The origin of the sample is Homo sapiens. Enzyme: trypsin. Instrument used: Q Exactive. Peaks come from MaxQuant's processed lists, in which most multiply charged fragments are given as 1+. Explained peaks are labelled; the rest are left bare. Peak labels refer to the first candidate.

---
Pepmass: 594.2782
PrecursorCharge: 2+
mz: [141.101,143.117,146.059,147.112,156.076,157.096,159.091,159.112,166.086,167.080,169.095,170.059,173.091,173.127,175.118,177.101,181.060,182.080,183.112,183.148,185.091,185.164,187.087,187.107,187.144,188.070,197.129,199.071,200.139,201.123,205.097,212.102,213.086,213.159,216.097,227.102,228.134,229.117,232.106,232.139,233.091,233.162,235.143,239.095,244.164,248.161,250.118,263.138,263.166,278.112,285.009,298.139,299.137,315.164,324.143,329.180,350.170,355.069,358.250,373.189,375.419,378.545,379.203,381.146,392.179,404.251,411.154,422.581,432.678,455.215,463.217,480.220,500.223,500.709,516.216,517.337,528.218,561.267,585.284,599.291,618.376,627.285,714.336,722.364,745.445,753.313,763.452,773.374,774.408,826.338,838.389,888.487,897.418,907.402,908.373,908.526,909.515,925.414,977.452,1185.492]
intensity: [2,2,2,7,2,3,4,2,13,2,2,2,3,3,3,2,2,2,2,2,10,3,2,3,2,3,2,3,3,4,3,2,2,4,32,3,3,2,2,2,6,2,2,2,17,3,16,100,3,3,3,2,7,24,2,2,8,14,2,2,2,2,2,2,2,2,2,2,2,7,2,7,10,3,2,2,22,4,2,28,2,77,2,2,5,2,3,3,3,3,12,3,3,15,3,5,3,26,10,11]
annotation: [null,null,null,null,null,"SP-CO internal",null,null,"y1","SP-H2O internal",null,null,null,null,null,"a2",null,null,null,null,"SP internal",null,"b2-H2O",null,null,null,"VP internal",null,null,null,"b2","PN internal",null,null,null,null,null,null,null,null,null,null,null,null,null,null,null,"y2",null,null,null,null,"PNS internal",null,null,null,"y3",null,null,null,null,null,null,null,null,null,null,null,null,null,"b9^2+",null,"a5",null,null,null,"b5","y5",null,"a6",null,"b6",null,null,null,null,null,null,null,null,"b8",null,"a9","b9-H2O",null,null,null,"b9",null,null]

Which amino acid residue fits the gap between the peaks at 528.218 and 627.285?
It works out to 99.067, which fits valine (V) (residue mass 99.068).

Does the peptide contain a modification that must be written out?
No, none to report.

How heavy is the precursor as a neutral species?
Neutral mass = 2 × (m/z − 1.00728) = 1186.542 Da.

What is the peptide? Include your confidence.
FGGEHVPNSPF - 0.99

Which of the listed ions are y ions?
y1, y2, y3 and y5.